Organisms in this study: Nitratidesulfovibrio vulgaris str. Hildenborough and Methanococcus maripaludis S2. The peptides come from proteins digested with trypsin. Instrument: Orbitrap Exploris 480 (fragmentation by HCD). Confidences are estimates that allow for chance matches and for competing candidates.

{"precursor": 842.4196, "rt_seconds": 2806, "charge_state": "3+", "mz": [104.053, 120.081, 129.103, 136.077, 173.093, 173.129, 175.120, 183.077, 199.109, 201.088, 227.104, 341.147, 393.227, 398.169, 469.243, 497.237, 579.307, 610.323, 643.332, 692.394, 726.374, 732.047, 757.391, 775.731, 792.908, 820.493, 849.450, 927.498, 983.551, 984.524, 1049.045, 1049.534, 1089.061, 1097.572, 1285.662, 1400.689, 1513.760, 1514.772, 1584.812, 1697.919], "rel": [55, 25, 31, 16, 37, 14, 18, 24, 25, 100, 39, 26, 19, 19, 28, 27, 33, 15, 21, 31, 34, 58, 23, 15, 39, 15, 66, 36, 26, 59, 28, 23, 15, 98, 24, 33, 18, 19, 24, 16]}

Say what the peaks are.
175.12 y1; 393.23 y3; 579.31 y4; 692.39 y5; 820.49 y6; 983.55 y7; 1285.66 y10; 643.33 y10++; 1400.69 y11; 1513.76 y12; 757.39 y12++; 1584.81 y13; 792.91 y13++; 1697.92 y14; 849.45 y14++; 927.50 y16++; 984.52 y17++; 1049.05 y18++; 1097.57 y19++; 732.05 y19+++; 775.73 y20+++; 201.09 b2; 1089.06 y19-NH3++; 183.08 b2-H2O; 173.09 a2; 199.11 internal-PE-CO; 227.10 internal-PE; 341.15 internal-PEN; 398.17 internal-PENG; 497.24 internal-PENGV; 610.32 internal-PENGVL; 104.05 immonium M; 120.08 immonium F; 136.08 immonium Y; 1514.77 y12 isotope

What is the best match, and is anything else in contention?
EAMPENGVLALDNGMYKLWFAR
Probability: 99%
Could also be: none in contention